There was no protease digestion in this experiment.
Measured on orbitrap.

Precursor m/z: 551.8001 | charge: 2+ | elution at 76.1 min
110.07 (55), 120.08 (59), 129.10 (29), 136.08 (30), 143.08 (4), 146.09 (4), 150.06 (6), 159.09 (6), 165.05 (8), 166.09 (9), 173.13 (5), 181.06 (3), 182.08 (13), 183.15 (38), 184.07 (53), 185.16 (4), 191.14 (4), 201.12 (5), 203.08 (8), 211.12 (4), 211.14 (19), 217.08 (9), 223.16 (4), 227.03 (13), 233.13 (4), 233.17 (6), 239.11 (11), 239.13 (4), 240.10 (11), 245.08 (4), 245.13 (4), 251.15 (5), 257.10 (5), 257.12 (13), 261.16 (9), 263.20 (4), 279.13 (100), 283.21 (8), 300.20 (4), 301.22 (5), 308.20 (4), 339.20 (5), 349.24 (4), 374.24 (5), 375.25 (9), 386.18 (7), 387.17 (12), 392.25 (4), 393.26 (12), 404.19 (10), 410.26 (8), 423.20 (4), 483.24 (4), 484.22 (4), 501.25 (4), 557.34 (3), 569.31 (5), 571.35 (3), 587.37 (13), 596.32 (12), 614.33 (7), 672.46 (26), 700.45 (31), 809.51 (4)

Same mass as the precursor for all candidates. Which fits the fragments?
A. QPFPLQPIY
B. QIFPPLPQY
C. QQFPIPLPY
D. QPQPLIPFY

Candidate C: QQFPIPLPY. Matched b and y ions per candidate: 1 for A, 1 for B, 6 for C and 1 for D.

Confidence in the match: 0.99
Fragment assignments:
ion	m/z
y1+	182.08
y2+	279.13
b2+	257.12
b3+	404.19
b4+	501.25
b5+	614.33
b2-H2O+	239.11
b2-NH3+	240.10
b3-H2O+	386.18
b3-NH3+	387.17
b4-H2O+	483.24
b4-NH3+	484.22
b5-H2O+	596.32
int PIP	308.20
imm(F)	120.08
imm(Y)	136.08